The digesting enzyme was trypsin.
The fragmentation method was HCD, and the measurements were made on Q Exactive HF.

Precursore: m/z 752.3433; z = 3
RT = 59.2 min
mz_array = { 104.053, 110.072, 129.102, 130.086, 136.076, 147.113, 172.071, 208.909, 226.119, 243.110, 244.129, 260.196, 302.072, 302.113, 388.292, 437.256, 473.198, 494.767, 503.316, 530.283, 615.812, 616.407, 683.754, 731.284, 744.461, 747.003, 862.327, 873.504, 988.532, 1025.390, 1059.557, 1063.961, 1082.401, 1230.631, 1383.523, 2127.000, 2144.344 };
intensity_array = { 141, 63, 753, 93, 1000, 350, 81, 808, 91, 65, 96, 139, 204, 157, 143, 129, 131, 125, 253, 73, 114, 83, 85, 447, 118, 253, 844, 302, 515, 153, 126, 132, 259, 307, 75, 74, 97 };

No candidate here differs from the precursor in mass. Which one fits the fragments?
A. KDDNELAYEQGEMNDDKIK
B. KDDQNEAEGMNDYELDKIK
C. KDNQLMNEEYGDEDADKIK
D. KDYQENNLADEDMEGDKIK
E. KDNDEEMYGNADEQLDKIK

Chosen: E (KDNDEEMYGNADEQLDKIK).

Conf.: confident
Annotated peaks: 104.053: imm(M) | 129.102: y1-H2O | 130.086: y1-NH3 | 136.076: imm(Y) | 147.113: y1 | 172.071: internal-GN | 226.119: b2-H2O | 243.110: internal-GNA | 244.129: b2 | 260.196: y2 | 388.292: y3 | 437.256: y7++ | 473.198: b4 | 494.767: y8++ | 503.316: y4 | 530.283: y9++ | 615.812: y11++ | 616.407: y5 | 731.284: b6 | 744.461: y6 | 862.327: b7 | 873.504: y7 | 988.532: y8 | 1025.390: b8 | 1059.557: y9 | 1063.961: y18++ | 1082.401: b9 | 1230.631: y11